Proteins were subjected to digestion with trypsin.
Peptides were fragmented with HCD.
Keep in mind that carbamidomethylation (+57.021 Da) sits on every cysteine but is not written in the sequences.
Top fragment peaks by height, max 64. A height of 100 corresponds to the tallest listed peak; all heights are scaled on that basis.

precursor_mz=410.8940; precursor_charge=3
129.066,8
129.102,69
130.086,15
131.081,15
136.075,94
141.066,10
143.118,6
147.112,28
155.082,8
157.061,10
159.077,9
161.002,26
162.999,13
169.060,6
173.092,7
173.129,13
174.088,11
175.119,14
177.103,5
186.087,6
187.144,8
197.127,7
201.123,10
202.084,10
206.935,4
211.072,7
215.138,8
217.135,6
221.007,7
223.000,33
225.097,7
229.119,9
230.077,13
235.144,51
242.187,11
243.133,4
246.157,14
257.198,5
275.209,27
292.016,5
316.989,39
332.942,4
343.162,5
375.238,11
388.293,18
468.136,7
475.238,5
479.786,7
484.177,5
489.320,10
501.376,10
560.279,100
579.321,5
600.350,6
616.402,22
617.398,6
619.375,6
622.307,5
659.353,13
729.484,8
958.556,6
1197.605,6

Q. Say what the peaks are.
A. y(1)-H2O 129.102; y(1)-NH3 130.086; y(1) 147.112; a(2) 174.088; b(2) 202.084; y(2)-H2O 257.198; y(2) 275.209; y(3) 388.293; y(8)++ 479.786; b(5)-H2O 484.177; y(4) 501.376; y(5) 616.402; y(6) 729.484; y(8) 958.556

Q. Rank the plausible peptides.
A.
#1 NSADNIDIIKK (prob. 0.99)